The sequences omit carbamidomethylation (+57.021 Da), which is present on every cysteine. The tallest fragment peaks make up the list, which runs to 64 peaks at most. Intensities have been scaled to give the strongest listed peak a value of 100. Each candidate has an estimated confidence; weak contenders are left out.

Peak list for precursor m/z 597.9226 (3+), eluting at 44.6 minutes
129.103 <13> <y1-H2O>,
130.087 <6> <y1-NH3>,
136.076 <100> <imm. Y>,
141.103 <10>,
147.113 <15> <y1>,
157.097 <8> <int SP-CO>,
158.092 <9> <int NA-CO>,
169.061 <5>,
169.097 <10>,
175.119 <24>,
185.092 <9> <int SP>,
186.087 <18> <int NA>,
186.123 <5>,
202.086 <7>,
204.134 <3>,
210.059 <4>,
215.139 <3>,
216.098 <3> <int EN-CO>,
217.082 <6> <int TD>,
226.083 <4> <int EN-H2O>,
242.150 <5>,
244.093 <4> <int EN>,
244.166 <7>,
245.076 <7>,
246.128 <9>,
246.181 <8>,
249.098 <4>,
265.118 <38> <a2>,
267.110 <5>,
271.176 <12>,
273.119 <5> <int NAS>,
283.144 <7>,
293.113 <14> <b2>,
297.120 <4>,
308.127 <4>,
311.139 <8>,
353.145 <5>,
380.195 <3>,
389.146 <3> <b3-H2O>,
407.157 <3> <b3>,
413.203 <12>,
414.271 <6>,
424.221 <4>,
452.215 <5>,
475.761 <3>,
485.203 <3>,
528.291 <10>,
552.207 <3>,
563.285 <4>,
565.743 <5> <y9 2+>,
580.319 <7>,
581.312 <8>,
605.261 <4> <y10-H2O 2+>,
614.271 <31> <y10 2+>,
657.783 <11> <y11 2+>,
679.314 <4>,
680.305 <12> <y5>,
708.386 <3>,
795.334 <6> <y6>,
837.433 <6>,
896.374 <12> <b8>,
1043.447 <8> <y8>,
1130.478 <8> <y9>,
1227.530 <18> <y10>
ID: YENASPSFTDSR[Deamidated]ECK - 0.40

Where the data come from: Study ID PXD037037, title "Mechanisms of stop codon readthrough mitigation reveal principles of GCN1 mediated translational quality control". The study's record names Caenorhabditis elegans and Homo sapiens. Digestion of the proteins employed trypsin. Instrument and fragmentation method: Q Exactive HF, HCD.